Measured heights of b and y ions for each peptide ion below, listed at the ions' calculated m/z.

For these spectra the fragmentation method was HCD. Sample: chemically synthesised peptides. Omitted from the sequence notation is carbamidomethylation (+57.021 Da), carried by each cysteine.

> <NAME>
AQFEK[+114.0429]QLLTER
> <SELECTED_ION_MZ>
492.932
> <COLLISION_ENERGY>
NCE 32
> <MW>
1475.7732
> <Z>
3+
MZ         abundance  annotation
--------------------------------
175.119    18         y1
200.103    48         b2
203.108    1          y3^2+
259.650    2          y4^2+
304.162    10         y2
347.171    6          b3
359.680    4          b5^2+
405.209    76         y3
476.214    4          b4
501.291    14         y7^2+
518.293    100        y4
565.812    1          y8^2+
587.317    1          b9^2+
631.377    60         y5
639.346    15         y9^2+
718.352    4          b5
759.436    37         y6
846.410    8          b6
959.495    2          b7
1001.574   13         y7
1130.616   2          y8

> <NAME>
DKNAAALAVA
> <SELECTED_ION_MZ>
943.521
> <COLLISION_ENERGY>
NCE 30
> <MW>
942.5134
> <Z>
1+
MZ         abundance  annotation
--------------------------------
244.129    12         b2
358.172    12         b3
429.209    29         b4
500.246    42         b5
571.283    66         b6
684.367    84         b7
755.405    100        b8
854.473    77         b9

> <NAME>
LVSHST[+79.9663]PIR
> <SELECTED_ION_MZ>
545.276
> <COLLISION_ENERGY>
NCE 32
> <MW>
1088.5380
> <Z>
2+
MZ         abundance  annotation
--------------------------------
175.119    49         y1
213.160    26         b2
385.256    99         y3
395.684    34         y6^2+
437.251    11         b4
439.200    100        y7^2+
488.734    24         y8^2+
524.283    9          b5
653.302    31         y5
790.361    8          y6
877.393    56         y7

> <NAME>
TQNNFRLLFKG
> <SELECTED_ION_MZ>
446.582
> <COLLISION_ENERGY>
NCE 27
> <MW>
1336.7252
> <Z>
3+
MZ         abundance  annotation
--------------------------------
204.134    15         y2
230.114    23         b2
351.203    11         y3
367.240    3          y6^2+
381.188    2          b6^2+
437.730    3          b7^2+
440.774    5          y7^2+
464.287    3          y4
494.272    3          b8^2+
497.795    10         y8^2+
554.817    100        y9^2+
577.371    3          y5
618.846    28         y10^2+
733.472    2          y6
874.453    1          b7
880.540    1          y7
987.537    2          b8

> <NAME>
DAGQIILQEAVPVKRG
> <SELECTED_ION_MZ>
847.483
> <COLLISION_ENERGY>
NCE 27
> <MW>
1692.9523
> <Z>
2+
MZ         abundance  annotation
--------------------------------
187.071    12         b2
232.140    8          y2
244.093    6          b3
360.235    6          y3
372.151    57         b4
459.304    2          y4
485.235    53         b5
548.827    4          y10^2+
556.357    100        y5
598.320    31         b6
605.369    11         y11^2+
655.425    16         y6
661.911    13         y12^2+
711.404    14         b7
725.941    4          y13^2+
726.462    25         y7
754.451    15         y14^2+
789.970    17         y15^2+
809.967    4          b15^2+
839.462    15         b8
855.505    33         y8
968.505    8          b9
983.563    46         y9
1039.542   13         b10
1096.647   65         y10
1138.610   9          b11
1209.731   48         y11
1322.815   12         y12

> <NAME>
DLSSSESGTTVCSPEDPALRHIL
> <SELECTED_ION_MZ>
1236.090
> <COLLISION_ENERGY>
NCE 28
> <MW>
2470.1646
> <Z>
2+
MZ         abundance  annotation
--------------------------------
229.118    3          b2
382.245    5          y3
538.346    9          y4
619.257    3          b6
651.430    4          y5
704.356    2          y12^2+
706.289    6          b7
763.310    3          b8
819.520    100        y7
854.938    4          y15^2+
864.358    5          b9
883.449    5          y16^2+
926.965    13         y17^2+
934.547    8          y8
991.486    5          y18^2+
1035.002   7          y19^2+
1063.589   2          y9
1064.474   6          b11
1078.518   7          y20^2+
1114.000   17         b21^2+
1122.034   10         y21^2+
1160.642   21         y10
1170.542   30         b22^2+
1178.576   14         y22^2+
1247.674   11         y11
1407.705   13         y12

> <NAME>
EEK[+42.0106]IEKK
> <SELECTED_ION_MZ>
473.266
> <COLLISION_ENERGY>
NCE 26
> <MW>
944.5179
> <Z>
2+
MZ         abundance  annotation
--------------------------------
147.113    48         y1
275.208    89         y2
404.250    21         y3
408.745    100        y6^2+
429.198    76         b3
517.334    41         y4
542.282    39         b4
671.325    8          b5
816.483    41         y6

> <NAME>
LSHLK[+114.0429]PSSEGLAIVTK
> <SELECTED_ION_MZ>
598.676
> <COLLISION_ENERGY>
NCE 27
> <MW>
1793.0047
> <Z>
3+
MZ         abundance  annotation
--------------------------------
147.113    14         y1
201.123    15         b2
248.160    26         y2
338.182    24         b3
347.229    20         y3
395.732    12         b6^2+
439.248    22         b7^2+
451.266    18         b4
460.313    19         y4
482.764    19         b8^2+
531.350    49         y5
547.285    27         b9^2+
551.311    57         y11^2+
575.796    14         b10^2+
632.338    15         b11^2+
644.434    18         y6
667.857    23         b12^2+
672.380    24         y12^2+
693.404    58         b5
701.456    100        y7
724.399    10         b13^2+
728.922    10         y13^2+
797.452    9          y14^2+
830.498    34         y8
840.968    12         y15^2+
877.489    8          b7
917.530    34         y9
964.521    5          b8
1004.562   21         y10
1101.615   30         y11
1150.585   5          b10

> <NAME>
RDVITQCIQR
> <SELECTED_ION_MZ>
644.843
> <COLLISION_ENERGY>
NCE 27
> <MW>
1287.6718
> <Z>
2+
MZ         abundance  annotation
--------------------------------
175.119    100        y1
272.135    71         b2
303.178    7          y2
371.204    14         b3
416.262    10         y3
437.216    13         b7^2+
484.288    29         b4
493.758    6          b8^2+
557.787    5          b9^2+
576.292    10         y4
585.336    15         b5
704.351    10         y5
713.394    32         b6
805.398    26         y6
873.425    29         b7
918.483    25         y7
986.509    39         b8
1017.551   58         y8
1114.567   67         b9
1132.578   48         y9

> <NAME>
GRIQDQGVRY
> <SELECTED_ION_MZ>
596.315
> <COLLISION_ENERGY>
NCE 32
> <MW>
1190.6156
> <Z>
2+
MZ         abundance  annotation
--------------------------------
182.081    9          y1
214.130    9          b2
505.778    27         b9^2+
570.299    100        b5
622.331    82         y5
737.358    18         y6
755.379    18         b7
854.448    9          b8
865.416    18         y7
978.500    18         y8

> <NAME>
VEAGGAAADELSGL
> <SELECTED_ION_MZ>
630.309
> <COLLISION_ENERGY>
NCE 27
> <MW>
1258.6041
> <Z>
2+
MZ         abundance  annotation
--------------------------------
132.102    77         y1
189.123    100        y2
229.118    47         b2
276.155    75         y3
300.155    16         b3
357.177    7          b4
389.239    12         y4
485.235    16         b6
556.273    30         b7
627.310    20         b8
704.346    9          y7
742.337    28         b9
775.383    7          y8
871.379    64         b10
984.463    22         b11
1071.495   11         b12

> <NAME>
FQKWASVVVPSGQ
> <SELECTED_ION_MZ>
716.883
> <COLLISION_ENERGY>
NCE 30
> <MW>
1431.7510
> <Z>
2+
MZ         abundance  annotation
--------------------------------
147.076    4          y1
204.098    3          y2
276.134    6          b2
291.130    6          y3
388.183    100        y4
404.229    3          b3
424.227    1          b7^2+
473.761    2          b8^2+
487.251    12         y5
590.309    3          b4
661.346    5          b5
748.378    2          b6
847.446    8          b7
946.515    11         b8
1045.583   16         b9